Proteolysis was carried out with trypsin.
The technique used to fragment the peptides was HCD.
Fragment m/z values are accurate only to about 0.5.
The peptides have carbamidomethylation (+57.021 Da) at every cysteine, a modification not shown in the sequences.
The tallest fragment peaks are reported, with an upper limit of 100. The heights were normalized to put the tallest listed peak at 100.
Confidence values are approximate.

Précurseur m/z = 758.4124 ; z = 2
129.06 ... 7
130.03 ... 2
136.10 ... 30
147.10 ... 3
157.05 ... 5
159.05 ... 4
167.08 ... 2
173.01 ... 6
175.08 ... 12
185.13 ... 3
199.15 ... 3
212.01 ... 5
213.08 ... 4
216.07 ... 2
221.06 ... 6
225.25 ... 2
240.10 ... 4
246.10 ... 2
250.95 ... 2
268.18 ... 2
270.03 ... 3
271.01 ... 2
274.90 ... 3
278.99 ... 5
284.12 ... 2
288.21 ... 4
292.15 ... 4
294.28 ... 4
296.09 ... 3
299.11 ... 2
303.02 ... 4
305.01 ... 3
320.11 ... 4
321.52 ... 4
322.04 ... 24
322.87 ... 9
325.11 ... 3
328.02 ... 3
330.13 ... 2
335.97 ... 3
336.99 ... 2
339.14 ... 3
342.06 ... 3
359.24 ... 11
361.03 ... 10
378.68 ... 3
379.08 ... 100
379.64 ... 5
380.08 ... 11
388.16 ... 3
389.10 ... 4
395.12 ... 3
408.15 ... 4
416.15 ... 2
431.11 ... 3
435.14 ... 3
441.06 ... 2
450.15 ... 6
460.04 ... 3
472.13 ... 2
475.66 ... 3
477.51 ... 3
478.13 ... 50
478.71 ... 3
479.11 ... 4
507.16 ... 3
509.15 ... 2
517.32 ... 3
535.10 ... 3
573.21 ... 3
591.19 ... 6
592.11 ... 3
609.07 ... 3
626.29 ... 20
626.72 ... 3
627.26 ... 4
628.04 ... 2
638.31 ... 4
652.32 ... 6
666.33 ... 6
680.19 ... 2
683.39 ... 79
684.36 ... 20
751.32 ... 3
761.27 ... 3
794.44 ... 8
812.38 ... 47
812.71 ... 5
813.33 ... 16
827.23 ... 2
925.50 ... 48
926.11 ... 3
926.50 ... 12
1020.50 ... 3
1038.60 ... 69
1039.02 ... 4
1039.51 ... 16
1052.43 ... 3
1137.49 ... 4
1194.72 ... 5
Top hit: (+43.01)-DYGVLLEGPGLALR
Confidence in the match: highly likely
Competing matches: none in contention
Modifications: carbamylation on the N-terminus
Molecular formula: C68H110N18O21
Monoisotopic mass: 1514.8093 Da
Matched intensity: 65%
Stretches of unproven order: P9-L11
Fragment annotation:
  175.08 y1
  288.21 y2
  359.24 y3
  626.29 y6
  683.39 y7
  812.38 y8
  925.50 y9
  1038.60 y10
  1194.72 y12
  159.05 b1
  322.04 b2
  379.08 b3
  478.13 b4
  591.19 b5
  157.05 y1-H2O
  666.33 y7-NH3
  794.44 y8-H2O
  361.03 b3-H2O
  460.04 b4-H2O
  573.21 b5-H2O
  450.15 a4
  136.10 Imm-Y
  684.36 y7 M+1